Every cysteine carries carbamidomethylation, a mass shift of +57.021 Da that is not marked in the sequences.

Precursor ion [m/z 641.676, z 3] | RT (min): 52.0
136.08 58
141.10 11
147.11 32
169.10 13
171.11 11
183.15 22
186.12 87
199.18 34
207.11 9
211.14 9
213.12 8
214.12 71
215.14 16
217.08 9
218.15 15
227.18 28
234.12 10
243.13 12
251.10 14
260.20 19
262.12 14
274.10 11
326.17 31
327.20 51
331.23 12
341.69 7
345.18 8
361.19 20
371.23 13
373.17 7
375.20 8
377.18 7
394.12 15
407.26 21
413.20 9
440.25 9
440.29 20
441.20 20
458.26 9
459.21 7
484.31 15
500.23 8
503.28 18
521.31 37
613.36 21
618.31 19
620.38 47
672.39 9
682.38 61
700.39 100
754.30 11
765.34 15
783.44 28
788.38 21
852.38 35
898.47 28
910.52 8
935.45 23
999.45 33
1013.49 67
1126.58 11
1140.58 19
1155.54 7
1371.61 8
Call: KIEIESPLDDYVNFIK, probability 99%
Mods: none; Formula: C89H139N19O28; Calculated mass: 1922.0037 Da; Protein's organism: Acetivibrio thermocellus; Measured neutral mass: 1922.006 Da
Peak identities: immonium Y 136.08, y1 147.11, int(PL-CO) 183.15, int(VN-CO) 186.12, int(PL) 211.14, int(VN) 214.12, int(IE-CO) 215.14, int(ES) 217.08, int(NF-CO) 234.12, int(IE) 243.13, y2 260.20, int(NF) 262.12, int(PLD) 326.17, b6-H2O^2 341.69, int(VNF) 361.19, b3 371.23, int(NFI) 375.20, int(YVN) 377.18, int(DDY) 394.12, y3 407.26, int(SPLD) 413.20, int(PLDD) 441.20, int(EIES) 459.21, b4 484.31, y4 521.31, b5 613.36, y5 620.38, a6 672.39, b6-H2O 682.38, b6 700.39, y6 783.44, y7 898.47, b8 910.52, y8 1013.49, y9 1126.58, b10 1140.58

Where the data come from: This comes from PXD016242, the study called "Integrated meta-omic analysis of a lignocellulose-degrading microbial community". Peptides were produced with trypsin as the protease. Run on Q Exactive, fragmented with HCD.